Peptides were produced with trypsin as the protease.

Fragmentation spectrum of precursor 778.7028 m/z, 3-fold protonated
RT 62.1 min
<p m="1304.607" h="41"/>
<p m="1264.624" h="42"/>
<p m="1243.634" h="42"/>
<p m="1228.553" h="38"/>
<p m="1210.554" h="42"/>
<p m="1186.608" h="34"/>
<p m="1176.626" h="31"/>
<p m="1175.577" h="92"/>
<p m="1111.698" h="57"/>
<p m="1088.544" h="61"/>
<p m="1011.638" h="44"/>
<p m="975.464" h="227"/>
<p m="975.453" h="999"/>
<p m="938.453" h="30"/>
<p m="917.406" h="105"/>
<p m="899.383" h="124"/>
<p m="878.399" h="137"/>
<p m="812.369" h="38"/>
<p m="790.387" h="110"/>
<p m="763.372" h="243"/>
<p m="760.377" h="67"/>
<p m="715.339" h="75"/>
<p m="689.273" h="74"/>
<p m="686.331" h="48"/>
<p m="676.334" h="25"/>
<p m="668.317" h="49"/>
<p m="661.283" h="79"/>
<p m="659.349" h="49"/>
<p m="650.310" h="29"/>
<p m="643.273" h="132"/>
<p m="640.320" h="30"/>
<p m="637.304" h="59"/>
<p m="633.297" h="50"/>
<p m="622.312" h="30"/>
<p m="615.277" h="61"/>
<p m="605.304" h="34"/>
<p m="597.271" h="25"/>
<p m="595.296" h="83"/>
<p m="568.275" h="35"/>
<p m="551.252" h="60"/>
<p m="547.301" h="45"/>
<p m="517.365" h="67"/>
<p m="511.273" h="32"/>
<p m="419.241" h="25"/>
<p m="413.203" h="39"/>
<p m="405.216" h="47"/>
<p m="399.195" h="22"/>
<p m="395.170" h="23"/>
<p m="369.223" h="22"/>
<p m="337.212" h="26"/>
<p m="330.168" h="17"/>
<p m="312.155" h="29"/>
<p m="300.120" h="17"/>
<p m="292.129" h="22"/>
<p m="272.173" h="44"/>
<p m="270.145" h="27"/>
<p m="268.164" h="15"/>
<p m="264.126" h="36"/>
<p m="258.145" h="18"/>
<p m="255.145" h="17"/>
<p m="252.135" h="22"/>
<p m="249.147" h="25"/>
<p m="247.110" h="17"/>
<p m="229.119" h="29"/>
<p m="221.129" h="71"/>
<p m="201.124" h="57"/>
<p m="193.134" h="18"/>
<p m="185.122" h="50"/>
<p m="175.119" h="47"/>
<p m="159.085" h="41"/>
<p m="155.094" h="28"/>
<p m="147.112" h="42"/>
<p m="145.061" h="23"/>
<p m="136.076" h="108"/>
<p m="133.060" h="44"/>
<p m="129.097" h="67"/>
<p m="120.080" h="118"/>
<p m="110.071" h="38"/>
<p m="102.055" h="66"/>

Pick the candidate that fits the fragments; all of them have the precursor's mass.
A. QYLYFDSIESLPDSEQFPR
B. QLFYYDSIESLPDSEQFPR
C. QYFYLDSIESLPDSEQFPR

A, which is QYLYFDSIESLPDSEQFPR.

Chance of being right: 99%
Assignments: 102.055 is immonium E; 120.080 is immonium F; 136.076 is immonium Y; 175.119 is y1; 201.124 is SI internal; 255.145 is y2-NH3; 272.173 is y2; 292.129 is b2; 300.120 is PDS internal; 330.168 is y5-NH3++; 405.216 is b3; 413.203 is SLPD internal; 419.241 is y3; 547.301 is y4; 551.252 is b4-NH3; 568.275 is b4; 676.334 is y5; 715.339 is b5; 763.372 is y6; 812.369 is b6-H2O; 878.399 is y7; 899.383 is b7-H2O; 917.406 is b7; 975.453 is y8; 1088.544 is y9; 1175.577 is y10; 1228.553 is b10-H2O; 1304.607 is y11